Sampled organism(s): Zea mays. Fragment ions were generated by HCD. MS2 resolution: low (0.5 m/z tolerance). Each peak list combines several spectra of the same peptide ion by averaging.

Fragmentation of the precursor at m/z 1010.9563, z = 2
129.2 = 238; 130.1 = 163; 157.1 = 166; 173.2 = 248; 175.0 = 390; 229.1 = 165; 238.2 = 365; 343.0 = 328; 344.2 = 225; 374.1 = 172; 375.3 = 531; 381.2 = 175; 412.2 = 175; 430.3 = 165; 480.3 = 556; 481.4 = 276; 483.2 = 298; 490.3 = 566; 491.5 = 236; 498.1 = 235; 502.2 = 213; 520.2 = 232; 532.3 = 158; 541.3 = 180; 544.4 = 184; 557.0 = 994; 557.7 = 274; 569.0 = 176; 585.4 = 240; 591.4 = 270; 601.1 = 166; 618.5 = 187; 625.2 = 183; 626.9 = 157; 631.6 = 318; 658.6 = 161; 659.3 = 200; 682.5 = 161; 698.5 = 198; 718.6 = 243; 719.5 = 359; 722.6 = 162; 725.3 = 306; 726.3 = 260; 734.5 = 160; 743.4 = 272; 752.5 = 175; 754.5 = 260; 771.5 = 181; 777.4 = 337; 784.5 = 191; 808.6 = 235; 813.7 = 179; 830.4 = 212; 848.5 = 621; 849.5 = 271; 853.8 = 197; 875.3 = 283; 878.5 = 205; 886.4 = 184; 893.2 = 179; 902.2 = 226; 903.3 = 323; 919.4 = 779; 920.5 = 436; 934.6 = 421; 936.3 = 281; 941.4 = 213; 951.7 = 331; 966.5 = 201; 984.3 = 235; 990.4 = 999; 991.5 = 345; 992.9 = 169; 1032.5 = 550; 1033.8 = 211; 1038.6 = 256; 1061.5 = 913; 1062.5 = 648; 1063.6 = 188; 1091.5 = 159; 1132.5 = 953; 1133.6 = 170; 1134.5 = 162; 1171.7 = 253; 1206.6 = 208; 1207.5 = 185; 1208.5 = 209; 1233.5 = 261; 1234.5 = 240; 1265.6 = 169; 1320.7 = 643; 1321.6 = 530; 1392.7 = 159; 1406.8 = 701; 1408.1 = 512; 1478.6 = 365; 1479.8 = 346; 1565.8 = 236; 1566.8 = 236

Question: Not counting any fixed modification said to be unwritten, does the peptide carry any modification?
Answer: Negative.

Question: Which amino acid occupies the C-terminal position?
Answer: Arginine (R)

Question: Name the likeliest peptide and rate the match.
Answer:
  AEPSASSASTAAAAEQTDAER: 0.99

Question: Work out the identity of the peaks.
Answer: 157.1 [y1-H2O] | 173.2 [a2] | 175.0 [y1] | 375.3 [y3] | 490.3 [y4] | 491.5 [y4 isotope] | 591.4 [y5] | 719.5 [y6] | 830.4 [y7-H2O] | 848.5 [y7] | 849.5 [y7 isotope] | 919.4 [y8] | 920.5 [y8 isotope] | 990.4 [y9] | 991.5 [y9 isotope] | 1061.5 [y10] | 1062.5 [y10 isotope] | 1132.5 [y11] | 1133.6 [y11 isotope] | 1233.5 [y12] | 1234.5 [y12 isotope] | 1320.7 [y13] | 1321.6 [y13 isotope] | 1478.6 [y15] | 1565.8 [y16] | 1566.8 [y16 isotope]

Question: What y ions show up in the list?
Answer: y1, y3, y4, y5, y6, y7, y8, y9, y10, y11, y12, y13, y15 and y16.